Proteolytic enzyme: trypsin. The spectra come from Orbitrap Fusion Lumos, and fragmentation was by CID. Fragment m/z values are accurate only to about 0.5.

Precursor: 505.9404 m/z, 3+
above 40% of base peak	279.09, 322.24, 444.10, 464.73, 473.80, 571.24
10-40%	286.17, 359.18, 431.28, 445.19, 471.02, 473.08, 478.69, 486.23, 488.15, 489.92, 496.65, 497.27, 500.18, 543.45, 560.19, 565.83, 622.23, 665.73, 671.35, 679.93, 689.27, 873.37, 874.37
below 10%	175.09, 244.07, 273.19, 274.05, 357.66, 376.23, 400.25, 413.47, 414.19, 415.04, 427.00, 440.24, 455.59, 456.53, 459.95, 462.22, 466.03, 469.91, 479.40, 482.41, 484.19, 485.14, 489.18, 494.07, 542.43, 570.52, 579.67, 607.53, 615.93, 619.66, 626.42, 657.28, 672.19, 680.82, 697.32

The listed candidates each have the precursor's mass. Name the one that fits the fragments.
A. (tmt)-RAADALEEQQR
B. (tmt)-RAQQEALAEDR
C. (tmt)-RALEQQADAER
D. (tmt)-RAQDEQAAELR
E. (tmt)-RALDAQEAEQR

Answer A: (tmt)-RAADALEEQQR. Count the b and y ions that match: 13 for A, 6 for B, 11 for C, 7 for D and 8 for E.

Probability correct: 99%
Fragment ions: 175.09: y1, 286.17: y2-NH3, 322.24: b4²⁺, 357.66: b5²⁺, 414.19: b6²⁺ or y3-NH3, 431.28: y3, 440.24: b2-NH3, 478.69: b7²⁺, 543.45: b8²⁺, 560.19: y4, 565.83: y10²⁺, 607.53: b9²⁺, 671.35: b10²⁺, 689.27: y5, 873.37: y7, 874.37: y7 iso1